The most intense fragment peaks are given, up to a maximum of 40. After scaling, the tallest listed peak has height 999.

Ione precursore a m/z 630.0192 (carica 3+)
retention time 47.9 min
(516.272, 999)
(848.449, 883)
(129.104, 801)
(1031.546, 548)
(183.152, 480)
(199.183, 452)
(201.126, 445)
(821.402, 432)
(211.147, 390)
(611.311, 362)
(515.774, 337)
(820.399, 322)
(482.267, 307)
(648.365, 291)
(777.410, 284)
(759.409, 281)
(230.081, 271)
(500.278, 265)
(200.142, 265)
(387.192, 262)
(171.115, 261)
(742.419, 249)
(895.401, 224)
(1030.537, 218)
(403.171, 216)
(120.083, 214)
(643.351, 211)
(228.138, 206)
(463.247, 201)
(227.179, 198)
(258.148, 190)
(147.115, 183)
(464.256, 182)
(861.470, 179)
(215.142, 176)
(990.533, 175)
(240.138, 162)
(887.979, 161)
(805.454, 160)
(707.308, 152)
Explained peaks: y1-H2O 129.10, y1 147.12, b2 171.12, b3-H2O 240.14, b3 258.15, y14++ 759.41, y7 805.45, y17++ 887.98, y9 990.53
Putative IDs:
1. LGSLNATLQNASNELSKK [0.90]
Chemical formula: C79H138N24O29
Theoretical neutral mass: 1887.0062 Da
Backbone bonds with an ion: 7 of 17
Observed mass: 1887.036 Da
Residues the ladder does not order: N5-Q9, N10-A11, S12-K17

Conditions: The sample: material: bacterial cells; medium: meat simulation medium; time: exponential growth phase. The proteins were cleaved with trypsin. Fragmentation was carried out by HCD, with Q Exactive HF-X as the instrument.